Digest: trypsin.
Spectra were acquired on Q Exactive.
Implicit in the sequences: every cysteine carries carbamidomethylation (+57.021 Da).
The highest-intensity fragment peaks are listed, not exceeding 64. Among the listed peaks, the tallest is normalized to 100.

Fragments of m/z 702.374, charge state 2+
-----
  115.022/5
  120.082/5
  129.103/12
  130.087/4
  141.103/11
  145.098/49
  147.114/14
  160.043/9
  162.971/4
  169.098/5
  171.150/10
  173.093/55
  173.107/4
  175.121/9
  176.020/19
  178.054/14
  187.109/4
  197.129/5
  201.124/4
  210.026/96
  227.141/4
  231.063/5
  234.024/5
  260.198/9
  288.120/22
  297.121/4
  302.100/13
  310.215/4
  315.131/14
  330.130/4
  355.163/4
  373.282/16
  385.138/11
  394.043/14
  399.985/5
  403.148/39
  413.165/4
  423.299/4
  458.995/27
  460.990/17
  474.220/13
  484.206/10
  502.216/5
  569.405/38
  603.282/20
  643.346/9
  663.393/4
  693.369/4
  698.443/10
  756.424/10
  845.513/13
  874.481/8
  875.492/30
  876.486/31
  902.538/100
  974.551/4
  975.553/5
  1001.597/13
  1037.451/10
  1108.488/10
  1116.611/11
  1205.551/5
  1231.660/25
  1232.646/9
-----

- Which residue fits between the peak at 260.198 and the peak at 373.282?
  The spacing of 113.084 matches leucine or isoleucine (L/I), whose residue mass is 113.084.

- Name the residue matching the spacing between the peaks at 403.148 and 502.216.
  With a residue mass of 99.068, valine (V) matches the gap of 99.068.

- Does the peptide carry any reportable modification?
  The answer is no.

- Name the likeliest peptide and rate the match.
  1) TADDVGFEPVLLK | 99%

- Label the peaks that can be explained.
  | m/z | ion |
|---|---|
| 147.114 | y1 |
| 260.198 | y2 |
| 373.282 | y3 |
| 569.405 | y5 |
| 698.443 | y6 |
| 845.513 | y7 |
| 902.538 | y8 |
| 1001.597 | y9 |
| 1231.660 | y11 |
| 173.093 | b2 |
| 288.120 | b3 |
| 403.148 | b4 |
| 502.216 | b5 |
| 129.103 | y1-18 |
| 130.087 | y1-17 |
| 643.346 | y12-17^2 |
| 385.138 | b4-18 |
| 484.206 | b5-18 |
| 145.098 | a2 |
| 474.220 | a5 |
| 693.369 | precursor-18^2 |
| 197.129 | internal PV |
| 231.063 | internal DD |
| 302.100 | internal ADD |
| 310.215 | internal PVL |
| 330.130 | internal DDV |
| 423.299 | internal PVLL |
| 120.082 | imm. F |

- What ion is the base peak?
  The identity of the m/z 902.538 peak is y8: the last 8 residues (GFEPVLLK), charge 1+.